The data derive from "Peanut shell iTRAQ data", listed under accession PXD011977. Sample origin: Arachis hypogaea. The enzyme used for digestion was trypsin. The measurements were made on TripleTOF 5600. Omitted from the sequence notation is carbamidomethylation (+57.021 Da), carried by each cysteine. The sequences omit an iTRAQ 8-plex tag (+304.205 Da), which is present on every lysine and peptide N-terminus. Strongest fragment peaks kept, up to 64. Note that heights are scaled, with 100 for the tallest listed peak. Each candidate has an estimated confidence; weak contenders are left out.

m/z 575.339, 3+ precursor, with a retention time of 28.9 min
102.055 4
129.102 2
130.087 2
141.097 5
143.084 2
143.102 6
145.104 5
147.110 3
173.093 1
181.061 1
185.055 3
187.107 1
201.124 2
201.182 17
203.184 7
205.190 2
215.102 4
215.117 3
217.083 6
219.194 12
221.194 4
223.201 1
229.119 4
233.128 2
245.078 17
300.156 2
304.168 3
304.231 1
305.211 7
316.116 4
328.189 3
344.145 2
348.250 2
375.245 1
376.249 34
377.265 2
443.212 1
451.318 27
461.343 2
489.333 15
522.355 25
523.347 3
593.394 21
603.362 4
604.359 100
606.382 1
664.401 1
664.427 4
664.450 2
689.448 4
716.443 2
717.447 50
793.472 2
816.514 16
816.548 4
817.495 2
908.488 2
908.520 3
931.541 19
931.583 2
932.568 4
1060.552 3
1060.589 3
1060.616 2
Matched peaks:
y1: 451.32
y2: 522.36
y3: 593.39
y4: 664.43
y5: 793.47
y6: 908.49
b1: 376.25
b2: 489.33
b3: 604.36
b4: 717.45
b5: 816.51
b6: 931.54
b7: 1060.59
a1: 348.25
a2: 461.34
a4: 689.45
int(VD-CO): 187.11
int(ID-CO): 201.12
int(VD): 215.10
int(DE-CO): 217.08
int(ID): 229.12
int(DE): 245.08
int(DEA): 316.12
int(DLV): 328.19
int(VDE): 344.15
int(DLVD): 443.21
E immonium: 102.06
intact tag: 305.21
Possible identities:
#1 AIDLVDEAAAK 99%
Mods: only the fixed ones
Monoisotopic mass: 1722.9977 Da
Intensity explained: 76%
Measured neutral mass: 1722.995 Da
Order not shown by the fragments: none